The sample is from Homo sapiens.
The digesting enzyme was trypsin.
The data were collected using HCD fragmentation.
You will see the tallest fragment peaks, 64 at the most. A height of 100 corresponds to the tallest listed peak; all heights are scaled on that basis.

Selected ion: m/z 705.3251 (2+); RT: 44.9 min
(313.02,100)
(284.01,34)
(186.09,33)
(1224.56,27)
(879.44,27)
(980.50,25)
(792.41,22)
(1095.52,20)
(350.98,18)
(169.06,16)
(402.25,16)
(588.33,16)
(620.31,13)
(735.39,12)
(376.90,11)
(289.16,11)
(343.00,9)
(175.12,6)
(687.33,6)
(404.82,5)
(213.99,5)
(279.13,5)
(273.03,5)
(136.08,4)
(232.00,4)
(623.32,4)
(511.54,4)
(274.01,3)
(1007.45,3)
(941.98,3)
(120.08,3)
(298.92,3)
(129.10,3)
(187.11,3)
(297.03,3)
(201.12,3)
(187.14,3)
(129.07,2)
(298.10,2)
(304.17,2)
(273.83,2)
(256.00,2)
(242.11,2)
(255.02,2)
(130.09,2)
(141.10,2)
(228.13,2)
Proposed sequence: GQEN(deam)TSGFWLNR
Estimated probability: 0.99
Modified residues: deamidation on N4
Calculated mass: 1408.6371 Da
Mass error: -1.1 ppm
Intensity explained: 47%
Backbone bonds with an ion: 10 of 11
Protein match: Mitogen-activated protein kinase kinase kinase 4 (MAP3K4, Q9Y6R4)
Protein positions: 248-259
Species: Homo sapiens
Neutral mass: 1408.636 Da
Order not fixed by the main ion series: G1-Q2
Peak annotations: [(120.08, "Imm-F"), (169.06, "b2-NH3"), (175.12, "y1"), (186.09, "b2"), (228.13, "int. LN"), (289.16, "y2"), (298.10, "b3-NH3"), (402.25, "y3"), (588.33, "y4"), (735.39, "y5"), (792.41, "y6"), (879.44, "y7"), (980.50, "y8"), (1095.52, "y9"), (1224.56, "y10")]